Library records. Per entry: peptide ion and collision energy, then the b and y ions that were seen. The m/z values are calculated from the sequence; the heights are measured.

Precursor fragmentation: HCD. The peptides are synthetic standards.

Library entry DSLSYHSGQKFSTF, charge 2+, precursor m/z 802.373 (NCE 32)
moz 166.086, abundance 62, ann y1
moz 203.066, abundance 60, ann b2
moz 267.134, abundance 100, ann y2
moz 316.150, abundance 41, ann b3
moz 354.166, abundance 12, ann y3
moz 403.182, abundance 61, ann b4
moz 451.224, abundance 7, ann y8 2+
moz 501.234, abundance 8, ann y4
moz 519.754, abundance 47, ann y9 2+
moz 552.259, abundance 13, ann b10 2+
moz 566.246, abundance 6, ann b5
moz 601.285, abundance 20, ann y10 2+
moz 625.794, abundance 49, ann b11 2+
moz 629.329, abundance 47, ann y5
moz 644.801, abundance 39, ann y11 2+
moz 669.310, abundance 46, ann b12 2+
moz 701.344, abundance 29, ann y12 2+
moz 703.305, abundance 68, ann b6
moz 719.833, abundance 23, ann b13 2+
moz 744.859, abundance 17, ann y13 2+
moz 757.388, abundance 9, ann y6
moz 790.337, abundance 38, ann b7
moz 814.409, abundance 32, ann y7
moz 847.358, abundance 20, ann b8
moz 901.441, abundance 79, ann y8
moz 975.417, abundance 97, ann b9
moz 1038.500, abundance 89, ann y9
moz 1103.512, abundance 46, ann b10
moz 1201.564, abundance 16, ann y10
moz 1250.580, abundance 11, ann b11
moz 1288.596, abundance 24, ann y11

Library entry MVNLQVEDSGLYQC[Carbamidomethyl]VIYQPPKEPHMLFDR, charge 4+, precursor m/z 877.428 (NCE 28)
moz 175.119, abundance 63, ann y1
moz 231.116, abundance 32, ann b2
moz 345.159, abundance 64, ann b3
moz 458.229, abundance 26, ann y7 2+
moz 458.243, abundance 26, ann b4
moz 550.298, abundance 14, ann y4
moz 586.302, abundance 12, ann b5
moz 586.798, abundance 9, ann y9 2+
moz 635.324, abundance 13, ann y10 2+
moz 681.339, abundance 18, ann y5
moz 683.850, abundance 100, ann y11 2+
moz 685.370, abundance 20, ann b6
moz 814.413, abundance 19, ann b7
moz 829.411, abundance 16, ann y13 2+
moz 885.953, abundance 13, ann y14 2+
moz 915.451, abundance 57, ann y7
moz 1015.503, abundance 23, ann y16 2+
moz 1044.493, abundance 15, ann y8
moz 1161.064, abundance 18, ann y18 2+
moz 1172.588, abundance 14, ann y9
moz 1269.641, abundance 14, ann y10
moz 1366.694, abundance 60, ann y11
moz 1494.752, abundance 9, ann y12
moz 1657.816, abundance 8, ann y13

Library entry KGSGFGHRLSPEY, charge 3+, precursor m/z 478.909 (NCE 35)
moz 137.081, abundance 6, ann b3 2+
moz 182.081, abundance 100, ann y1
moz 186.124, abundance 5, ann b2
moz 273.156, abundance 2, ann b3
moz 311.124, abundance 2, ann y2
moz 330.177, abundance 4, ann b4
moz 336.167, abundance 1, ann b7 2+
moz 408.177, abundance 9, ann y3
moz 414.217, abundance 14, ann b8 2+
moz 451.230, abundance 1, ann y7 2+
moz 470.759, abundance 8, ann b9 2+
moz 477.246, abundance 3, ann b5
moz 495.209, abundance 1, ann y4
moz 514.275, abundance 84, ann b10 2+
moz 534.267, abundance 3, ann b6
moz 562.802, abundance 8, ann b11 2+
moz 625.302, abundance 1, ann y11 2+
moz 627.323, abundance 48, ann b12 2+
moz 653.812, abundance 2, ann y12 2+
moz 671.326, abundance 2, ann b7
moz 764.394, abundance 2, ann y6
moz 827.427, abundance 1, ann b8
moz 901.453, abundance 1, ann y7
moz 940.511, abundance 1, ann b9
moz 958.474, abundance 1, ann y8
moz 1027.543, abundance 1, ann b10

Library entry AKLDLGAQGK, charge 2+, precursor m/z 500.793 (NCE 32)
moz 147.113, abundance 5, ann y1
moz 200.139, abundance 47, ann b2
moz 204.134, abundance 15, ann y2
moz 313.223, abundance 15, ann b3
moz 332.193, abundance 13, ann y3
moz 335.200, abundance 1, ann b7 2+
moz 399.229, abundance 1, ann b8 2+
moz 401.227, abundance 1, ann y8 2+
moz 403.230, abundance 8, ann y4
moz 428.250, abundance 9, ann b4
moz 460.251, abundance 31, ann y5
moz 465.274, abundance 30, ann y9 2+
moz 541.334, abundance 3, ann b5
moz 573.336, abundance 38, ann y6
moz 669.393, abundance 2, ann b7
moz 688.362, abundance 56, ann y7
moz 797.452, abundance 2, ann b8
moz 801.446, abundance 100, ann y8
moz 854.473, abundance 1, ann b9
moz 929.541, abundance 1, ann y9

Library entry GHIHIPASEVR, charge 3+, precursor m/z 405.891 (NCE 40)
moz 175.119, abundance 49, ann y1
moz 195.088, abundance 94, ann b2
moz 223.119, abundance 6, ann b4 2+
moz 274.187, abundance 63, ann y2
moz 279.661, abundance 1, ann b5 2+
moz 308.172, abundance 100, ann b3
moz 329.680, abundance 13, ann y6 2+
moz 403.230, abundance 6, ann y3
moz 445.231, abundance 42, ann b4
moz 490.262, abundance 46, ann y4
moz 558.315, abundance 9, ann b5
moz 561.299, abundance 68, ann y5
moz 658.352, abundance 56, ann y6
moz 771.436, abundance 2, ann y7

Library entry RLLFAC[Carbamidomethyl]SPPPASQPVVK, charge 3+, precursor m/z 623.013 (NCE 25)
moz 147.113, abundance 1, ann y1
moz 173.128, abundance 1, ann y3 2+
moz 246.181, abundance 1, ann y2
moz 265.676, abundance 1, ann b4 2+
moz 270.192, abundance 1, ann b2
moz 301.195, abundance 5, ann b5 2+
moz 329.200, abundance 1, ann y6 2+
moz 345.250, abundance 1, ann y3
moz 364.719, abundance 1, ann y7 2+
moz 381.210, abundance 2, ann b6 2+
moz 383.277, abundance 1, ann b3
moz 413.245, abundance 5, ann y8 2+
moz 424.726, abundance 4, ann b7 2+
moz 442.302, abundance 3, ann y4
moz 461.771, abundance 23, ann y9 2+
moz 473.252, abundance 4, ann b8 2+
moz 510.298, abundance 100, ann y10 2+
moz 521.779, abundance 3, ann b9 2+
moz 530.345, abundance 4, ann b4
moz 553.814, abundance 4, ann y11 2+
moz 570.305, abundance 1, ann b10 2+
moz 570.361, abundance 1, ann y5
moz 601.382, abundance 6, ann b5
moz 605.824, abundance 1, ann b11 2+
moz 633.829, abundance 1, ann y12 2+
moz 649.340, abundance 1, ann b12 2+
moz 657.393, abundance 2, ann y6
moz 713.369, abundance 1, ann b13 2+
moz 728.430, abundance 2, ann y7
moz 761.413, abundance 6, ann b6
moz 761.895, abundance 1, ann b14 2+
moz 811.430, abundance 1, ann b15 2+
moz 825.483, abundance 27, ann y8
moz 848.445, abundance 44, ann b7
moz 860.964, abundance 1, ann b16 2+
moz 922.536, abundance 26, ann y9
moz 945.497, abundance 1, ann b8
moz 1019.588, abundance 9, ann y10
moz 1042.550, abundance 1, ann b9
moz 1106.620, abundance 1, ann y11
moz 1425.731, abundance 1, ann b13

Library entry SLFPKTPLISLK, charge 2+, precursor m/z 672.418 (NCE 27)
moz 147.113, abundance 12, ann y1
moz 201.123, abundance 47, ann b2
moz 260.197, abundance 7, ann y2
moz 347.229, abundance 14, ann y3
moz 348.192, abundance 17, ann b3
moz 386.224, abundance 1, ann b7 2+
moz 442.766, abundance 1, ann b8 2+
moz 450.300, abundance 6, ann y8 2+
moz 460.313, abundance 4, ann y4
moz 498.826, abundance 100, ann y9 2+
moz 542.824, abundance 3, ann b10 2+
moz 572.360, abundance 85, ann y10 2+
moz 573.340, abundance 1, ann b5
moz 628.902, abundance 3, ann y11 2+
moz 670.450, abundance 18, ann y6
moz 674.387, abundance 5, ann b6
moz 771.497, abundance 22, ann y7
moz 884.524, abundance 6, ann b8
moz 899.592, abundance 10, ann y8
moz 996.645, abundance 92, ann y9
moz 1084.640, abundance 6, ann b10
moz 1143.714, abundance 8, ann y10
moz 1197.724, abundance 3, ann b11

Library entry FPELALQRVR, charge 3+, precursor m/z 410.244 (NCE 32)
moz 175.119, abundance 11, ann y1
moz 245.128, abundance 3, ann b2
moz 274.187, abundance 3, ann y2
moz 279.677, abundance 1, ann y4 2+
moz 336.219, abundance 4, ann y5 2+
moz 371.738, abundance 13, ann y6 2+
moz 374.171, abundance 1, ann b3
moz 428.280, abundance 66, ann y7 2+
moz 430.288, abundance 1, ann y3
moz 492.801, abundance 100, ann y8 2+
moz 541.327, abundance 84, ann y9 2+
moz 558.347, abundance 2, ann y4
moz 671.431, abundance 2, ann y5
moz 742.468, abundance 3, ann y6
moz 855.552, abundance 2, ann y7
moz 984.595, abundance 1, ann y8

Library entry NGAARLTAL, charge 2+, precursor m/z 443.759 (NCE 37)
moz 132.102, abundance 100, ann y1
moz 172.072, abundance 32, ann b2
moz 203.139, abundance 28, ann y2
moz 243.109, abundance 19, ann b3
moz 386.737, abundance 4, ann y8 2+
moz 470.247, abundance 14, ann b5
moz 573.372, abundance 14, ann y5
moz 644.409, abundance 78, ann y6
moz 684.379, abundance 10, ann b7
moz 715.446, abundance 37, ann y7
moz 755.416, abundance 9, ann b8
moz 772.468, abundance 56, ann y8